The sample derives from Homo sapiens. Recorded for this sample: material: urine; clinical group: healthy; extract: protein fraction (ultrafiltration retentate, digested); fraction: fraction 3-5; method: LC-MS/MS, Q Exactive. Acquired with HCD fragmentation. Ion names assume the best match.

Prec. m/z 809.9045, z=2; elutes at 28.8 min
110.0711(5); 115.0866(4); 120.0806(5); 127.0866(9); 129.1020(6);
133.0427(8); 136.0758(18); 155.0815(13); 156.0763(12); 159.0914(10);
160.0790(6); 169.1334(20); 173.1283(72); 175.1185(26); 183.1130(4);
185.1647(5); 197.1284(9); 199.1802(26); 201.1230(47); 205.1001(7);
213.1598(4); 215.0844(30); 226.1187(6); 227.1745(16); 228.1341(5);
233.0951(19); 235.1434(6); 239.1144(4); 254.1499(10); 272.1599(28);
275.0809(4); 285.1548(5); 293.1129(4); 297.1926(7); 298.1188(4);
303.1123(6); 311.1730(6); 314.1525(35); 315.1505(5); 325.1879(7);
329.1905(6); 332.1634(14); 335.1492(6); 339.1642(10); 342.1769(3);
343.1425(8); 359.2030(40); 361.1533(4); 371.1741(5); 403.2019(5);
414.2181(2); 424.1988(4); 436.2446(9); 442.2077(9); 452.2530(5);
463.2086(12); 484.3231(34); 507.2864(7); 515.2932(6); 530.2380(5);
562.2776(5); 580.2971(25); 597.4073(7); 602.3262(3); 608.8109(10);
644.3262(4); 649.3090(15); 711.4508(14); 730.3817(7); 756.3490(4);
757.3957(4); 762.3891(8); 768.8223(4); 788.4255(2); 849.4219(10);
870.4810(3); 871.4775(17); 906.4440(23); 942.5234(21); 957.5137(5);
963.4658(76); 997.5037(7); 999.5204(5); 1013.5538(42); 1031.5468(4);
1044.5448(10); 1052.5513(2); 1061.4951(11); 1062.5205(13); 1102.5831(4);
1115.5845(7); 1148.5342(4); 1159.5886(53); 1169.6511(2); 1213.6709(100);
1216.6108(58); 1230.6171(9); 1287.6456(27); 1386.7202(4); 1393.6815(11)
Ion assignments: 175.1185 -> y1+ | 335.1492 -> y2+ | 463.2086 -> y3+ | 562.2776 -> y4+ | 649.3090 -> y5+ | 762.3891 -> y6+ | 849.4219 -> y7+ | 906.4440 -> y8+ | 963.4658 -> y9+ | 1159.5886 -> y11+ | 580.2971 -> y11++ | 1216.6108 -> y12+ | 608.8109 -> y12++ | 1287.6456 -> y13+ | 644.3262 -> y13++ | 1386.7202 -> y14+ | 233.0951 -> b2+ | 332.1634 -> b3+ | 403.2019 -> b4+ | 215.0844 -> b2-H2O+ | 314.1525 -> b3-H2O+ | 442.2077 -> b5-H2O+ | 205.1001 -> a2+ | 226.1187 -> int AGP | 228.1341 -> int VAG | 254.1499 -> int GPV | 272.1599 -> int TVA | 311.1730 -> int GPVG | 325.1879 -> int VAGP | 133.0427 -> imm C(cam)
First choice: MTVAGPVGGSLSVQC(cam)R (near certain, 99%)
Matched intensity: 41% | Protein match: CMRF35-like molecule 6 (CD300C, Q08708) | Position in protein: 29-44 | Observed mass: 1617.794 Da | Order taken from the database: M1-T2, P6-V7